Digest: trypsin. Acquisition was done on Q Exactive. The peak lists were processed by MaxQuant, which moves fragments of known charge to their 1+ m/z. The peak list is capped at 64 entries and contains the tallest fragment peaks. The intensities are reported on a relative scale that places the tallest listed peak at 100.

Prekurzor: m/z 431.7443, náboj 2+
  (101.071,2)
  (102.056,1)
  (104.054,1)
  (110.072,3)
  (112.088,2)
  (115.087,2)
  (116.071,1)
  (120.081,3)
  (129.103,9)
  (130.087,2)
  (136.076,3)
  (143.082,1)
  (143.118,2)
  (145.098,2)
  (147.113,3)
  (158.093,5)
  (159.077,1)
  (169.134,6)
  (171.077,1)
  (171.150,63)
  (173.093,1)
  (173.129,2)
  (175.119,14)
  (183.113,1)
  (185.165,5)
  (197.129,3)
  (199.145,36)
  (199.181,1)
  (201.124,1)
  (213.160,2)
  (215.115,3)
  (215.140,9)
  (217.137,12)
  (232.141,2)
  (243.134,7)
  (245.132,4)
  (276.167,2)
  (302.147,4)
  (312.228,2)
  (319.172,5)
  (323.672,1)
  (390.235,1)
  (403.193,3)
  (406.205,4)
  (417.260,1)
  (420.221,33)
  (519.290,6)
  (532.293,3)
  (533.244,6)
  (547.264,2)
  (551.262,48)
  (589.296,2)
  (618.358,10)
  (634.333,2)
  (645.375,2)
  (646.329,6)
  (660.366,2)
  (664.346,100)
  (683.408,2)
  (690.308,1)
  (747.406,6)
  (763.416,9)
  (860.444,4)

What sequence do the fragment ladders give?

Since the precursor at m/z 431.7443 has charge 2+, its neutral mass is 861.474 Da.

y series, reading in from the C-terminus, initial value water plus a proton (19.018):
y1 175.119: +156.101 = R
y2 232.141: +57.022 = G
y3 319.172: +87.031 = S
y4 420.221: +101.049 = T
y5 551.262: +131.041 = M
y6 664.346: +113.084 = L/I
y7 763.416: +99.070 = V
Delta mass, final y ion to intact peptide (MH+): 99.07 = V

The b ions, taken from the N-terminus, build up from a proton (1.007):
b2 199.145: +198.138 = possibly V + V
b3 312.228: +113.083 = L/I

The assignment is VVIMTSGR, and calculation gives its mass as 861.474 Da. Caveat: nothing in these steps tells L from I.

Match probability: 99%
What each peak is:
- y1, 175.119
- y2, 232.141
- y3, 319.172
- y4, 420.221
- y5, 551.262
- y6, 664.346
- y7, 763.416
- b2, 199.145
- b3, 312.228
- y1-NH3, 158.093
- y2-NH3, 215.115
- y3-NH3, 302.147
- y4-NH3, 403.193
- y6-H2O, 646.329
- y6-H2O++, 323.672
- a2, 171.150
- VI-CO internal, 185.165
- VI internal, 213.160
- IM-CO internal, 217.137
- IM internal, 245.132
- M immonium, 104.054
- R-NH3 immonium, 112.088